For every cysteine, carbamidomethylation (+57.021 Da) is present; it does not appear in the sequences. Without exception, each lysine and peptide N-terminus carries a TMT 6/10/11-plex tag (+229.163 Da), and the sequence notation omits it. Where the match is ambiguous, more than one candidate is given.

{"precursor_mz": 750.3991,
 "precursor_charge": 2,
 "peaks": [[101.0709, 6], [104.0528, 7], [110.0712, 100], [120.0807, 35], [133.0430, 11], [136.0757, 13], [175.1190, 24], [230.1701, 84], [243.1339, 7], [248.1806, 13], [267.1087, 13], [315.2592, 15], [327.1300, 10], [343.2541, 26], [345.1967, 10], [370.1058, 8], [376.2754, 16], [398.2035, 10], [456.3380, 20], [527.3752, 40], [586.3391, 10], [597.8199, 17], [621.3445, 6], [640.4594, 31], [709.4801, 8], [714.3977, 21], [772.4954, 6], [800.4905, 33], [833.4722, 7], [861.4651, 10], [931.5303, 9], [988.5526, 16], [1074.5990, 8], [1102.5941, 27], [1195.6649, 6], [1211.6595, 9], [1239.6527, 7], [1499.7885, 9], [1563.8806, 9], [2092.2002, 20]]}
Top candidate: ILALCMGNHEL - almost certain, 99%
Mods: only the fixed ones
Elemental formula: C62[13C]4H111N16[15N]O18S2
Calculated monoisotopic mass: 1498.7839 Da
Precursor error: -0.2 ppm
Share of listed intensity explained: 66%
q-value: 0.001
Neutral mass: 1498.784 Da
Residues whose order the peaks leave open: E10-L11
Annotation: 104.0528: Imm-M, 110.0712: Imm-H, 133.0430: Imm-C(cam), 230.1701: intact tag, 243.1339: y2-H2O, 267.1087: internal HE, 315.2592: a1, 343.2541: b1, 398.2035: y3, 456.3380: b2, 527.3752: b3, 640.4594: b4, 772.4954: a5, 800.4905: b5, 931.5303: b6, 988.5526: b7, 1074.5990: a8, 1102.5941: b8, 1211.6595: a9, 1239.6527: b9, 1499.7885: p

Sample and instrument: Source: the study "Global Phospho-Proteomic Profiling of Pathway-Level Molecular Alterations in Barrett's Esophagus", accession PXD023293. The sample was obtained from Homo sapiens. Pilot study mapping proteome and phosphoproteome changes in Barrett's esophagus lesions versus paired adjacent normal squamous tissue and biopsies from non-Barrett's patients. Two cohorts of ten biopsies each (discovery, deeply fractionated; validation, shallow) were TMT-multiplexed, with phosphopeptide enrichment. The proteins were cleaved with trypsin. Instrument of acquisition: Q Exactive HF-X. Note that fragments of known charge are reported as if singly charged.